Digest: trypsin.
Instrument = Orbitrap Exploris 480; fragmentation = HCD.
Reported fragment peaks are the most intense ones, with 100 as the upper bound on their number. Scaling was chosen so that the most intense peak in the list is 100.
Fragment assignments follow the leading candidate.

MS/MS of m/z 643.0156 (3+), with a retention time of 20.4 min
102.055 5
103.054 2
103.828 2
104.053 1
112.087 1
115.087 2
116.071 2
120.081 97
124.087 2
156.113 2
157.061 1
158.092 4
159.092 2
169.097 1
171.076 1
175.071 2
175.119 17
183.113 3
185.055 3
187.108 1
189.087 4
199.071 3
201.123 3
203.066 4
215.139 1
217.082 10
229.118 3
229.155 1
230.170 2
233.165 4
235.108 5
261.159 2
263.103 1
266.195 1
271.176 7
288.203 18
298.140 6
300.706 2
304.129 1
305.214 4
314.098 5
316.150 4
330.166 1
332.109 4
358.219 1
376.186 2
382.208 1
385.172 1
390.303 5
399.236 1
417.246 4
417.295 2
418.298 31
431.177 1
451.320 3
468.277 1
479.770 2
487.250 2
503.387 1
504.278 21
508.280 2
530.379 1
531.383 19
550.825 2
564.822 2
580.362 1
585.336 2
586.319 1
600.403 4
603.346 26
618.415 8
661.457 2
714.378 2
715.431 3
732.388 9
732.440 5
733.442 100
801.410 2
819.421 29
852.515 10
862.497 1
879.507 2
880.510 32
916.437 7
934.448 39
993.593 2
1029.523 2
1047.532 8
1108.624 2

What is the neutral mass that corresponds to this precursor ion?
The calculation (m/z − 1.00728) × 3 returns 1926.025 Da.

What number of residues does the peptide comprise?
Residues: 14.

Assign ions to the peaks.
ion	m/z
y1 +R	175.119
y2 +L	288.203
y3 +E	417.246
y4 +S	504.278
y5 +V	603.346
y6 +E	732.388
y7 +S	819.421
y8 +D	934.448
y9 +L	1047.532
b1 +(tmtpro)-L	418.298
b2 +L	531.383
b3 +S	618.415
b4 +D	733.442
b5 +F	880.510
b6 +L	993.593
b7 +D	1108.624
y1-NH3	158.092
y2-NH3	271.176
y3-H2O	399.236
y4-NH3	487.250
y5-H2O	585.336
y5-NH3	586.319
y6-H2O	714.378
y7-H2O	801.410
y8-H2O	916.437
y9-H2O	1029.523
b3-H2O	600.403
b4-H2O	715.431
b5-H2O	862.497
a1	390.303
a2	503.387
a5	852.515
int. VS-H2O	169.097
int. SD-CO	175.071
int. LS-H2O	183.113
int. SD-H2O	185.055
int. VS	187.108
int. SE-CO	189.087
int. SE-H2O	199.071
int. LS	201.123
int. SD	203.066
int. SE	217.082
int. LD	229.118
int. FL-CO	233.165
int. DF-CO	235.108
int. FL	261.159
int. DF	263.103
int. LSD-H2O	298.140
int. DSE-H2O	314.098
int. LSD	316.150
int. SEL	330.166
int. DSE	332.109
int. DFL	376.186
int. DSEV	431.177
immonium E	102.055
immonium R-NH3	112.087
immonium F	120.081
whole tag	305.214

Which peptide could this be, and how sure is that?
- (tmtpro)-LLSDFLDSEVSELR (prob. 99%)

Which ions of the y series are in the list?
y1, y2, y3, y4, y5, y6, y7, y8 and y9.

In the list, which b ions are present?
b1, b2, b3, b4, b5, b6 and b7.